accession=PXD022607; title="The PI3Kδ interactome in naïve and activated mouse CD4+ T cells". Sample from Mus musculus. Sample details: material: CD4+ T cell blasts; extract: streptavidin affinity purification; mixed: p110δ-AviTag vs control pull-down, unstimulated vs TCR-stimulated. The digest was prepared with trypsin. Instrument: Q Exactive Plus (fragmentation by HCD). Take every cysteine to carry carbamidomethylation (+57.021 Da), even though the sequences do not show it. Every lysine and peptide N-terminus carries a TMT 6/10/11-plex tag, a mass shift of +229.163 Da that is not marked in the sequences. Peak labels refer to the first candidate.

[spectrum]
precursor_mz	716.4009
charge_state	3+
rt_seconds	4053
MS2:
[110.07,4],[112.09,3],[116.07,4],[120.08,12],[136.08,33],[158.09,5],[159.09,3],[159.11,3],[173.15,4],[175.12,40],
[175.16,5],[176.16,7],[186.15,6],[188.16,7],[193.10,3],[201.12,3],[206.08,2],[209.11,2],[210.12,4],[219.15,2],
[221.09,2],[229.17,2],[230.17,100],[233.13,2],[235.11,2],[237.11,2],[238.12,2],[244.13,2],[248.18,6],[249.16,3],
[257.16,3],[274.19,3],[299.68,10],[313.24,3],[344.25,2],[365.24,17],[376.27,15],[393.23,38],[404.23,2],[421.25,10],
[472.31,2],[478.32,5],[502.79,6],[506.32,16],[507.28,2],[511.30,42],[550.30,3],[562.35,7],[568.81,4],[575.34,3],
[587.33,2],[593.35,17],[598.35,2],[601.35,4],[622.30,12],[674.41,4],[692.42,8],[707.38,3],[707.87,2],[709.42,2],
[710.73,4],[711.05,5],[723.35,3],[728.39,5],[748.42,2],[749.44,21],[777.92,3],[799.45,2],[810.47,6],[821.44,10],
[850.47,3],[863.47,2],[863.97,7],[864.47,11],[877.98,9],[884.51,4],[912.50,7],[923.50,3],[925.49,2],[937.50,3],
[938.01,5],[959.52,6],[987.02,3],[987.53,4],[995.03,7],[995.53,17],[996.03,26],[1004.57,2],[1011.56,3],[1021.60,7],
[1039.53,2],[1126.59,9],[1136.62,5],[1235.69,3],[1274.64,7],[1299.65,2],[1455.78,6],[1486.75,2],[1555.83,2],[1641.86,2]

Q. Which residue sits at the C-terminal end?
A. The residue is arginine (R).

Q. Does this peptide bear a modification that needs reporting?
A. None.

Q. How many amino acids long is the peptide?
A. 14 residues long.

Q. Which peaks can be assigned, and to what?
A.
imm(R-NH3) 112.09
imm(F) 120.08
imm(Y) 136.08
y1-NH3 158.09
y1 175.12
internal GY-CO 193.10
internal IS 201.12
internal GY 221.09
cleaved tag 230.17
internal SVG 244.13
y2-NH3 257.16
y2 274.19
a1 365.24
b1 393.23
y3-NH3 404.23
y3 421.25
internal NK 472.31
a2 478.32
y6-NH3++ 502.79
b2 506.32
y6++ 511.30
y4 550.30
y7++ 568.81
b3-H2O 575.34
internal DNK 587.33
b3 593.35
internal NKE 601.35
b4-H2O 674.41
b4 692.42
parent-NH3+++ 710.73
y10++ 728.39
internal NKEF 748.42
b5 749.44
y11++ 777.92
b10++ 799.45
y12++ 821.44
b11++ 863.97
b11++ isotope 864.47
y13++ 877.98
a6 884.51
b6 912.50
b12++ 937.50
b12++ isotope 938.01
y6-NH3 1004.57
b7 1011.56
y6 1021.60
b8 1126.59
y7 1136.62
y8 1235.69
y10 1455.78
y12 1641.86

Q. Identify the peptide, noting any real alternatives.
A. YISVGYVDNKEFVR (near certain)

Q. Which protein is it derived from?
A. H-2 class I histocompatibility antigen, D-B alpha chain (H2-D1, P01899), residues 46 to 59 (shared; other genes: 5).

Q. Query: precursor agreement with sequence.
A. The expected m/z is 716.4016, making the error -0.9 ppm.